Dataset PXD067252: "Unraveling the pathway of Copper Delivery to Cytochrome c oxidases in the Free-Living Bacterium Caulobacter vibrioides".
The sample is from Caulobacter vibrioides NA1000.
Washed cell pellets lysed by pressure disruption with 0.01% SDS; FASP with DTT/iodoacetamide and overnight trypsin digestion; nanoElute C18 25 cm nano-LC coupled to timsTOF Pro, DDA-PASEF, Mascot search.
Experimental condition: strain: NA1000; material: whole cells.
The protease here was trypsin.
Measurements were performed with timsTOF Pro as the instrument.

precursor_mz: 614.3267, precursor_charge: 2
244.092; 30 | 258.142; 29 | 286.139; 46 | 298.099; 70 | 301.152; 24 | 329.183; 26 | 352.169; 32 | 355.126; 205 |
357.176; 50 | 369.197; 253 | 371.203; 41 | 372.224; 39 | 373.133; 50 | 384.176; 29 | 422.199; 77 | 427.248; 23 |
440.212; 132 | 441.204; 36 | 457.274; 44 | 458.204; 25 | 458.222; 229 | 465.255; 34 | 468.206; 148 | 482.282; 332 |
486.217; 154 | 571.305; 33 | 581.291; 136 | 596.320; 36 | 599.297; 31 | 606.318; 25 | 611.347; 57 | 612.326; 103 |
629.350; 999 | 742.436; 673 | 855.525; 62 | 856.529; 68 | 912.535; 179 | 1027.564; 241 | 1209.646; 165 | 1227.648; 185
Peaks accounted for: 369.197 = y3 +GHR; 482.282 = y4 +L; 629.350 = y5 +F; 742.436 = y6 +I; 855.525 = y7 +L; 912.535 = y8 +G; 1027.564 = y9 +D; 373.133 = b4; 486.217 = b5 +L; 599.297 = b6 +I; 352.169 = y3-NH3; 465.255 = y4-NH3; 612.326 = y5-NH3; 298.099 = b3-H2O; 355.126 = b4-H2O; 468.206 = b5-H2O; 581.291 = b6-H2O; 458.222 = a5; 571.305 = a6; 1227.648 = parent; 244.092 = internal ADG; 286.139 = internal DGL; 357.176 = internal ADGL
Peptide matches:
- EADGLIFLGHR | high
Calculated mass: 1226.6408 Da | Intensity explained: 83% | Backbone bonds with an ion: 7 of 10